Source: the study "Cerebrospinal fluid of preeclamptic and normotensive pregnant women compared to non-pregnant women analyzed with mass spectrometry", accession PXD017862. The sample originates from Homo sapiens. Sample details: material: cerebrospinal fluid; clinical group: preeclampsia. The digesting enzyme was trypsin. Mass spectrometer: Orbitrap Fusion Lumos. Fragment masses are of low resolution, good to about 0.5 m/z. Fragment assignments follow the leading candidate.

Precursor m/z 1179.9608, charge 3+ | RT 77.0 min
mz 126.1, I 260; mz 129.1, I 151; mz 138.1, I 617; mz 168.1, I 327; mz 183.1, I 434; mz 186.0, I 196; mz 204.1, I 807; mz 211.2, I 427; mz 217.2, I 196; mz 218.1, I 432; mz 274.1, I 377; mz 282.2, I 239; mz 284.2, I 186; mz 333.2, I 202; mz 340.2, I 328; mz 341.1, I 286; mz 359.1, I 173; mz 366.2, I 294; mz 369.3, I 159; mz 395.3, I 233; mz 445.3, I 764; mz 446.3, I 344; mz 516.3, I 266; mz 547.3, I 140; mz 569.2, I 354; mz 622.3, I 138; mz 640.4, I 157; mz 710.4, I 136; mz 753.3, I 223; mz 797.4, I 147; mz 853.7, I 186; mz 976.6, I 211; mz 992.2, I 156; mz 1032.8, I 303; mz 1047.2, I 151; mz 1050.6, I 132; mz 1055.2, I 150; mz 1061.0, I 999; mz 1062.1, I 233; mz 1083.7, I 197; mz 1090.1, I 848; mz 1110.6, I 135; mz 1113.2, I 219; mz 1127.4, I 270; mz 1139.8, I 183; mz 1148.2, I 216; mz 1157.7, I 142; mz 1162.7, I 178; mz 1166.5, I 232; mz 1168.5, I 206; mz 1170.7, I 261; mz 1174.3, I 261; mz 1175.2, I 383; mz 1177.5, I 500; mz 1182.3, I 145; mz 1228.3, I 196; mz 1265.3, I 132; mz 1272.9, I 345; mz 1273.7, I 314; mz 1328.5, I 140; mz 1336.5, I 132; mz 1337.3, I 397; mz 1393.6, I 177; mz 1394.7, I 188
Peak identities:
m/z 129.1: y1-18
m/z 218.1: y2
m/z 274.1: y5^2
m/z 333.2: y3
m/z 359.1: b4
m/z 547.3: y5
m/z 569.2: b6
m/z 622.3: b7-18
m/z 640.4: b7
m/z 710.4: y6
m/z 753.3: b8
m/z 1032.8: b20^2
m/z 1110.6: b22-18^2
m/z 1127.4: y31^3
m/z 1272.9: y23^2
m/z 1336.5: y24^2
m/z 1393.6: y25^2
Best candidate: TGISPLALIKGMTRPLSTLISSSQSC[+57.0215]QYTLDAK
Certainty: 0.90
Could also be: n/a
Calculated monoisotopic mass: 3536.8582 Da | Share of listed intensity explained: 21% | Cleavages seen: 12 of 32 | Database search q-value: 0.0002 | Protein match: Apolipoprotein B-100 (APOB, P04114) | Protein positions: 220-252 | Order taken from the database: T1-G2, I3-S4, P5-L6, G11-I20, S21-Q27, T29-L30, A32-K33